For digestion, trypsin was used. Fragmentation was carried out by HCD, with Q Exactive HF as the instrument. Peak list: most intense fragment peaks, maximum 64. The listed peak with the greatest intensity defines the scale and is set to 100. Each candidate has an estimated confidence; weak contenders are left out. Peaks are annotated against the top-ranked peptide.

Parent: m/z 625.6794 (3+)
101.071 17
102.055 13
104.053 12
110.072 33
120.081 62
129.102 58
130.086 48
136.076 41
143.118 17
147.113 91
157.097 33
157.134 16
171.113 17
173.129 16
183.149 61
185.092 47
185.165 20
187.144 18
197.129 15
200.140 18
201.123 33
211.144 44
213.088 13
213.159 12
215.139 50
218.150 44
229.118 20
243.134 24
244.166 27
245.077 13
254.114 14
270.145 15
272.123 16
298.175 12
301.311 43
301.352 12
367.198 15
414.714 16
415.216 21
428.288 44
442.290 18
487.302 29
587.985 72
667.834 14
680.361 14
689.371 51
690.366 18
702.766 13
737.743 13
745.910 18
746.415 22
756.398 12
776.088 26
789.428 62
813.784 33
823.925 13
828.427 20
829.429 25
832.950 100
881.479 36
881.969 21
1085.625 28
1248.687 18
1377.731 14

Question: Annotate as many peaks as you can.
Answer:
102.055 imm E
129.102 y1-H2O
130.086 y1-NH3
136.076 imm Y
147.113 y1
157.097 int PS-CO
183.149 a2
185.092 int PS
197.129 int VP
200.140 y2-H2O
201.123 y2-NH3
211.144 b2
215.139 int IE-CO
218.150 y2
229.118 int DL
243.134 int IE
254.114 int PSS-H2O
272.123 int PSS
298.175 b3
367.198 b4-H2O
428.288 y4
442.290 y8 2+
587.985 y16 3+
680.361 y12-H2O 2+
689.371 y12 2+
745.910 y13 2+
746.415 y13 2+ iso1
789.428 y14 2+
829.429 b15 2+
832.950 y15 2+
881.479 y16 2+
1085.625 y10
1248.687 y11
1377.731 y12

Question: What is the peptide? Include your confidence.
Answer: LPSSIEYSDLSRVPIAK
Reliability: near certain
Runners-up: none close